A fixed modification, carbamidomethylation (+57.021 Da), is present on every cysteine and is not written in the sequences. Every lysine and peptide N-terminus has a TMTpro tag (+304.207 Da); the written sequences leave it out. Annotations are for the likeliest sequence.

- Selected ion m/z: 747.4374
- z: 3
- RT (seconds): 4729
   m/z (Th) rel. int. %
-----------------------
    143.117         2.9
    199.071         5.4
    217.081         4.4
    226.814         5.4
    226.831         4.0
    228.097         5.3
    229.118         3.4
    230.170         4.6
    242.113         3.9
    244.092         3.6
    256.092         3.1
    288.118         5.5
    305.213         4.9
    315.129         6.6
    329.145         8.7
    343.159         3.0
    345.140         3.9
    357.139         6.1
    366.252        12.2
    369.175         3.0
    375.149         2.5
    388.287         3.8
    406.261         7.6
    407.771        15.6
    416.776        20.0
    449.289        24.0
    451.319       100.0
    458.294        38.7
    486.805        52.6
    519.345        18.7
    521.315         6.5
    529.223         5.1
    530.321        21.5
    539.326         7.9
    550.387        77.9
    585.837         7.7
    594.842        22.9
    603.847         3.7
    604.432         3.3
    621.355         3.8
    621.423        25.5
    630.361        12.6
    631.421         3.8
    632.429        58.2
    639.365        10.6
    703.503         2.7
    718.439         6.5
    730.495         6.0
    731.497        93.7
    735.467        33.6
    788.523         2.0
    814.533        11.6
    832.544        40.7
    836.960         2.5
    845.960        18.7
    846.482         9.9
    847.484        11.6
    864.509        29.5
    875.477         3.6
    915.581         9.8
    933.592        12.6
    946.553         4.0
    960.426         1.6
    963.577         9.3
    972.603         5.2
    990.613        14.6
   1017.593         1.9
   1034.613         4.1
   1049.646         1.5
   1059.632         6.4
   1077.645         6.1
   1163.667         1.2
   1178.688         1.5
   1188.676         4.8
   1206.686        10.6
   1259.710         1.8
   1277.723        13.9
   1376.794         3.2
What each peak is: 451.319 [y1+] | 550.387 [y2+] | 621.423 [y3+] | 735.467 [y4+] | 864.509 [y5+] | 963.577 [y6+] | 1034.613 [y7+] | 1163.667 [y8+] | 406.261 [b1+] | 519.345 [b2+] | 632.429 [b3+] | 731.497 [b4+] | 832.544 [b5+] | 933.592 [b6+] | 990.613 [b7+] | 1077.645 [b8+] | 1206.686 [b9+] | 1277.723 [b10+] | 1376.794 [b11+] | 718.439 [y4-NH3+] | 847.484 [y5-NH3+] | 946.553 [y6-NH3+] | 1017.593 [y7-NH3+] | 814.533 [b5-H2O+] | 915.581 [b6-H2O+] | 972.603 [b7-H2O+] | 1059.632 [b8-H2O+] | 1188.676 [b9-H2O+] | 1259.710 [b10-H2O+] | 604.432 [a3+] | 703.503 [a4+] | 1049.646 [a8+] | 1178.688 [a9+] | 199.071 [internal SE-H2O] | 217.081 [internal SE] | 229.118 [internal VE] | 244.092 [internal EN] | 288.118 [internal SEA] | 315.129 [internal ENA] | 343.159 [internal VEN] | 345.140 [internal GSEA] | 375.149 [internal TGSE] | 305.213 [whole tag]
Call: TLLVTTGSEAVENAVK
How sure: very high
Elemental formula: C86[13C]14H172N20[15N]4O32
Calculated mass: 2239.2921 Da
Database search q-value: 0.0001
Precursor neutral mass: 2239.290 Da
Stretches of unproven order: none

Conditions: Proteins were digested with trypsin. Spectra from Orbitrap Fusion Lumos.